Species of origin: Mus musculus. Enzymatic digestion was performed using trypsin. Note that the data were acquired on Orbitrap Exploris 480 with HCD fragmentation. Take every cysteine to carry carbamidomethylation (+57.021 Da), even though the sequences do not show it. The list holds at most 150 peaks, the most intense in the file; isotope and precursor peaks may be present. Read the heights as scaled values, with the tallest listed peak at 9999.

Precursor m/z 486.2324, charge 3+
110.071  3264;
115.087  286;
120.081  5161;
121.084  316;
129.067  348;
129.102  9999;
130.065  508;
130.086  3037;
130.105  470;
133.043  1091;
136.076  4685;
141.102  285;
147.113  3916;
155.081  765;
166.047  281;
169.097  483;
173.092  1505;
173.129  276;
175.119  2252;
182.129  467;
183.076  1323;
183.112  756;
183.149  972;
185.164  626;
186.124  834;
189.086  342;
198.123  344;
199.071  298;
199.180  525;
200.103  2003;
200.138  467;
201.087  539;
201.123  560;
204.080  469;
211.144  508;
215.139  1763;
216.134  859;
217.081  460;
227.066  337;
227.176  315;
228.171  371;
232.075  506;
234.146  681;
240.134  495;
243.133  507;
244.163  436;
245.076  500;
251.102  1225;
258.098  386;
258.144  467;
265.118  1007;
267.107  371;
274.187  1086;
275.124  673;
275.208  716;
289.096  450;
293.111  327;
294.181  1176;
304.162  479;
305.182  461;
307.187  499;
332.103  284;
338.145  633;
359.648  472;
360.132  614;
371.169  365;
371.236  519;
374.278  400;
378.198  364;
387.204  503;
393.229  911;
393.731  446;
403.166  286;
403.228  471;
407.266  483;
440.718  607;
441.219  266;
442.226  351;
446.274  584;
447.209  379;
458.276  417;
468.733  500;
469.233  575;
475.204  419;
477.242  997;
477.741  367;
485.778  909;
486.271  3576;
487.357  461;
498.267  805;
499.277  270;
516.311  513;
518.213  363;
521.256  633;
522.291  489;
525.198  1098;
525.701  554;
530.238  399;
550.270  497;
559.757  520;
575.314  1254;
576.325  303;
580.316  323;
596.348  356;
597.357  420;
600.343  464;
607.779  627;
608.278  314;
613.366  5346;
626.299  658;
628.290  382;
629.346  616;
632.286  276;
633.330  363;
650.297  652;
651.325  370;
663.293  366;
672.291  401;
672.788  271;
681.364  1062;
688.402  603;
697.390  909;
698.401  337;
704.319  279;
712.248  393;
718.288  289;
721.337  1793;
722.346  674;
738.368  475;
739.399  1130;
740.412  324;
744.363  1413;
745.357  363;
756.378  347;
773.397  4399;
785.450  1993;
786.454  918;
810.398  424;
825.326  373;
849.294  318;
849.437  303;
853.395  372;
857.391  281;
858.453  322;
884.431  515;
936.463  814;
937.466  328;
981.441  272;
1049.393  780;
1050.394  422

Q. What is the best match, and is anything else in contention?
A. LEDYSKAESEASK, secure, 99%

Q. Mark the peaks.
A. 129.10 y1-H2O, 130.09 y1-NH3, 130.11 y1-H2O iso1, 136.08 imm Y, 147.11 y1, 215.14 a2, 216.13 y2-H2O, 234.15 y2, 243.13 b2, 305.18 y3, 468.73 y9²⁺, 469.23 y9²⁺ iso1, 521.26 y5, 550.27 y10²⁺, 607.78 y11²⁺, 608.28 y11²⁺ iso1, 632.29 y6-H2O, 650.30 y6, 663.29 y12-H2O²⁺, 672.29 y12²⁺, 672.79 y12²⁺ iso1, 704.32 y7-NH3, 721.34 y7, 722.35 y7 iso1, 849.44 y8, 936.46 y9, 937.47 y9 iso1
Likely also present: AQCPIVER [z=2] - 175.12 y1, 200.10 b2, 304.16 y2, 360.13 b3, 403.23 y3, 516.31 y4, 613.37 y5, 773.40 y6